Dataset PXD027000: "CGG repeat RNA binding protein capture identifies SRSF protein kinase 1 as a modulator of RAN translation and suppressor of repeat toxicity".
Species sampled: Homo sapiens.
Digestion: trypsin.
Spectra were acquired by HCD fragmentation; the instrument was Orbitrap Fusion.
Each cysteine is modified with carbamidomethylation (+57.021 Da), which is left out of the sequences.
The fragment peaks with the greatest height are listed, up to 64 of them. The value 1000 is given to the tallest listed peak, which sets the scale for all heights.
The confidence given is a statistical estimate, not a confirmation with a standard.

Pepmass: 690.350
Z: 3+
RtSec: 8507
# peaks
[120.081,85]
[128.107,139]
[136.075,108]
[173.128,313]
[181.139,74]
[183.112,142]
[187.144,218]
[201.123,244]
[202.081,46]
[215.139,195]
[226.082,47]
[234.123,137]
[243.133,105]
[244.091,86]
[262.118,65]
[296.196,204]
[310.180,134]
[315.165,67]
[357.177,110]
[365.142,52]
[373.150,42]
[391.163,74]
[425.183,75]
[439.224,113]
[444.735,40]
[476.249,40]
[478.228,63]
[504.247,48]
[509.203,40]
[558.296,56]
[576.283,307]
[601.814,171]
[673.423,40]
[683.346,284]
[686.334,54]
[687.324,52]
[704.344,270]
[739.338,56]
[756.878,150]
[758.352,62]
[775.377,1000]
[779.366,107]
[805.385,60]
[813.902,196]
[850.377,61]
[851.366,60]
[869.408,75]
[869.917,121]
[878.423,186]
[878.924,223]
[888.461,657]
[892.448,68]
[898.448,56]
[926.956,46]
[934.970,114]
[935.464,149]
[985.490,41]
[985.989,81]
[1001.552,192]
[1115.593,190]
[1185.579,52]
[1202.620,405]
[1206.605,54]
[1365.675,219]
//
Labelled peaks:
181.139 → y1 +R(+6)
310.180 → y2 +E
439.224 → y3 +E
576.283 → y4 +H
704.344 → y5 +Q
775.377 → y6 +A
888.461 → y7 +I
444.735 → y7^2
1001.552 → y8 +L
1115.593 → y9 +N
558.296 → y9^2
1202.620 → y10 +S
601.814 → y10^2
1365.675 → y11 +Y
683.346 → y11^2
756.878 → y12^2 +F
813.902 → y13^2 +N
878.423 → y14^2 +E
934.970 → y15^2 +L
985.490 → y16^2 +T
201.123 → b2 +VT
686.334 → y5-H2O
758.352 → y6-NH3
805.385 → y13-NH3^2
869.917 → y14-NH3^2
183.112 → b2-H2O
296.196 → b3-H2O
173.128 → a2
187.144 → TL-CO internal
202.081 → SN internal
215.139 → TL internal
226.082 → EN-H2O internal
234.123 → NF-CO internal
243.133 → LE internal
244.091 → EN internal
262.118 → NF internal
315.165 → SNL internal
357.177 → LEN internal
365.142 → YSN internal
373.150 → ENF-H2O internal
391.163 → ENF internal
425.183 → NFY internal
478.228 → YSNL internal
504.247 → LENF internal
120.081 → immonium F
136.075 → immonium Y
878.924 → y14^2 isotope
935.464 → y15^2 isotope
985.989 → y16^2 isotope
Possible identities:
* VTLENFYSNLIAQHEER(+6) [99%]
PTMs: a heavy SILAC label on R17
Molecular formula: C85[13C]6H139N25O30
Calculated mass: 2068.0321 Da
Bond coverage: 16 of 16
Species: Homo sapiens
Neutral mass: 2068.028 Da